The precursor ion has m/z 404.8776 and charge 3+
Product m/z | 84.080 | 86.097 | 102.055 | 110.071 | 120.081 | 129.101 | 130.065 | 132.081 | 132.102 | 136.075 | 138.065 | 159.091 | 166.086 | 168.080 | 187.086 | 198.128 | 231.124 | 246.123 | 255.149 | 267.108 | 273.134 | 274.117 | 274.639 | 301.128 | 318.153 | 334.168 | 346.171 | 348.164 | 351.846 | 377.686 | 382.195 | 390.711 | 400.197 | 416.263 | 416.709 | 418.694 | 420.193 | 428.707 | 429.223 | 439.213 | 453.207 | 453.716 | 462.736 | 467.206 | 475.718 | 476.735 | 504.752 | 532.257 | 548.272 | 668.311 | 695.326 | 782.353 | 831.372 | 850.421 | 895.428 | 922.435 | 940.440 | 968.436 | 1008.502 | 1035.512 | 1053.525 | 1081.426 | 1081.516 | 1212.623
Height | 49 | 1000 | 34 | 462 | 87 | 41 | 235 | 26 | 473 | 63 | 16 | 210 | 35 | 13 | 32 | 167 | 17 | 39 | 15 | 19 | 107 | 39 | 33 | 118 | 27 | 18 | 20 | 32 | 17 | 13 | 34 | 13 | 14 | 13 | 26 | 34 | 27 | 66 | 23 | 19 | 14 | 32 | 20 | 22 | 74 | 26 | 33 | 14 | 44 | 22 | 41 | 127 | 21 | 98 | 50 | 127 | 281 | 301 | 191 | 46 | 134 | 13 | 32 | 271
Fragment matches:
132.102: y1
301.128: b2
429.223: b3
695.326: b5
348.164: b5++
782.353: b6
968.436: b7
1081.516: b8
548.272: b4-H2O
274.639: b4-H2O++
475.718: b7-H2O++
532.257: b8-H2O++
273.134: a2
940.440: a7
1053.525: a8
246.123: internal SW-CO
267.108: internal HE
274.117: internal SW
84.080: immonium K-NH3
86.097: immonium L/I
102.055: immonium E
110.071: immonium H
136.075: immonium Y
159.091: immonium W
Matches:
- HYKHESWLL - high
Error: +1.8 ppm
Bond coverage: 6 of 8
Source protein: Deoxycytidine kinase (DCK, P27707)
Residues: 209-217
Order not fixed by the main ion series: H1-Y2, H4-E5

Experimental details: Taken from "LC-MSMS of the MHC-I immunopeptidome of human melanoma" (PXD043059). Sampled organism(s): Homo sapiens. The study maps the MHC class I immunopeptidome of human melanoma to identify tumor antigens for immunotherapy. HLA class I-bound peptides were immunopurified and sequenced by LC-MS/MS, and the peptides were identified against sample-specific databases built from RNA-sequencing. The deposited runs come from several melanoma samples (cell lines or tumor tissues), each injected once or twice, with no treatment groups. Conditions of this sample: extract: MHC class I immunoprecipitated peptides. Digestion: none; peptides measured without protease treatment. Spectrometer: orbitrap.